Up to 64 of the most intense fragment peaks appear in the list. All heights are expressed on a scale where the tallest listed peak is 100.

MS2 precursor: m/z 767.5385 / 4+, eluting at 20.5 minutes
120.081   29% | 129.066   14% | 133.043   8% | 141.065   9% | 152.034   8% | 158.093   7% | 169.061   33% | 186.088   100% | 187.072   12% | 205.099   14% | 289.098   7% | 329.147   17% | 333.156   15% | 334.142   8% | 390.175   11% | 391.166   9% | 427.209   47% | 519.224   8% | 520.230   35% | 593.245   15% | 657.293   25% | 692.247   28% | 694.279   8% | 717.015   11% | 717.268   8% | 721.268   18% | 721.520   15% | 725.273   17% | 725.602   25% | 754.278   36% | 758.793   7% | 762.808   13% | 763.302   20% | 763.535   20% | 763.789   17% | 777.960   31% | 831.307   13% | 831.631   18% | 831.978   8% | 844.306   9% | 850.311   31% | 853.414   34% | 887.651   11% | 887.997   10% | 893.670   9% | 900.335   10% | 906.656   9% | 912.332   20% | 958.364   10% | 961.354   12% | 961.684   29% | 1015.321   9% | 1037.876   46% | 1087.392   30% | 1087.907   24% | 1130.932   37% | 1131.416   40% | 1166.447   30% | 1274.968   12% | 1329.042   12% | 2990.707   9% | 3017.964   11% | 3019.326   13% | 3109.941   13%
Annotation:
y(4): 520.230
y(5): 657.293
y(5)++: 329.147
y(7): 853.414
y(7)++: 427.209
y(10)++: 593.245
y(12)++: 694.279
y(13)++: 762.808
y(15)++: 900.335
y(17)++: 1037.876
y(17)+++: 692.247
y(18)++: 1087.392
y(18)+++: 725.273
y(19)++: 1130.932
y(19)+++: 754.278
y(20)++: 1166.447
y(20)+++: 777.960
y(21)+++: 831.307
y(22)++: 1274.968
y(22)+++: 850.311
y(24)+++: 912.332
y(25)+++: 961.354
y(25)++++: 721.268
b(2): 186.088
b(3): 333.156
b(4): 390.175
b(5): 519.224
b(2)-NH3: 169.061
a(2): 158.093
int. GE: 187.072
int. FG: 205.099
int. QC[Carbamidomethyl]: 289.098
int. FGE: 334.142
immonium F: 120.081
immonium C(cam): 133.043
y(25)++++ M+1: 721.520
y(18)+++ M+1: 725.602
y(25)+++ M+1: 961.684
Ranked matches:
1. GQFGEGC[Carbamidomethyl]ASVC[Carbamidomethyl]DC[Carbamidomethyl]DHSDGC[Carbamidomethyl]DPVHGQC[Carbamidomethyl]R	0.99
Mods: carbamidomethylation on C7, carbamidomethylation on C11, carbamidomethylation on C13, carbamidomethylation on C19 and carbamidomethylation on C26
Mass error: +2.6 ppm
Explained intensity: 72%
Organism: Mus musculus

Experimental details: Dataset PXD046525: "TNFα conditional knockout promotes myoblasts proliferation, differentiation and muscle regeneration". The sample analysed here came from Mus musculus. Sample conditions: material: primary myoblasts; genotype: floxed control (Tnf flox); time: 2 days differentiation; extract: cytoplasmic protein fraction. Proteins were cut into peptides with trypsin. The fragmentation method was HCD, and the measurements were made on Orbitrap Exploris 480.